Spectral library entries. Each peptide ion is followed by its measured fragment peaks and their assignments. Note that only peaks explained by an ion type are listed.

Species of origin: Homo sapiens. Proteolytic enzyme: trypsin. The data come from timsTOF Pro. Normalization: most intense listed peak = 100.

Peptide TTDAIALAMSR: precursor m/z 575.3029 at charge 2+
217.084;6 = int. TD
300.117;7 = b(3)-H2O
318.129;24 = b(3)
371.156;7 = b(4)-H2O
376.167;5 = y(3)-NH3
389.168;19 = b(4)
393.192;5 = y(3)
447.203;7 = y(4)-NH3
464.228;18 = y(4)
577.314;48 = y(5)
648.351;100 = y(6)
761.433;49 = y(7)
832.473;35 = y(8)
947.496;49 = y(9)
Confidence: 0.99

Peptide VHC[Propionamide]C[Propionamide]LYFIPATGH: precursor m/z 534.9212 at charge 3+
241.623;8 = y(5) 2+
314.144;4 = y(3)
385.184;13 = y(4)
411.178;8 = b(3)
464.229;7 = y(5)-H2O
482.235;100 = y(5)
577.310;3 = y(6)-H2O
585.229;16 = b(4)
595.319;8 = y(6)
670.318;5 = a(5)
698.312;38 = b(5)
742.384;18 = y(7)
861.375;44 = b(6)
980.447;4 = a(7)
1008.440;33 = b(7)
Confidence: 0.99

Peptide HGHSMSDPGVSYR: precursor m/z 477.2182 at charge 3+
310.123;5 = b(6)-H2O 2+
314.139;13 = b(3)-H2O
319.132;5 = b(6) 2+
321.156;5 = y(2)-NH3
332.146;10 = b(3)
339.684;14 = y(6) 2+
401.167;13 = b(4)-H2O
408.187;5 = y(3)-NH3
419.182;25 = b(4)
425.217;30 = y(3)
453.684;5 = b(9) 2+
524.282;19 = y(4)
532.206;9 = b(5)-H2O
550.219;5 = b(5)
581.305;94 = y(5)
619.240;4 = b(6)-H2O
637.251;8 = b(6)
678.359;100 = y(6)
734.276;7 = b(7)-H2O
752.282;23 = b(7)
793.385;5 = y(7)
880.426;8 = y(8)
Confidence: 0.99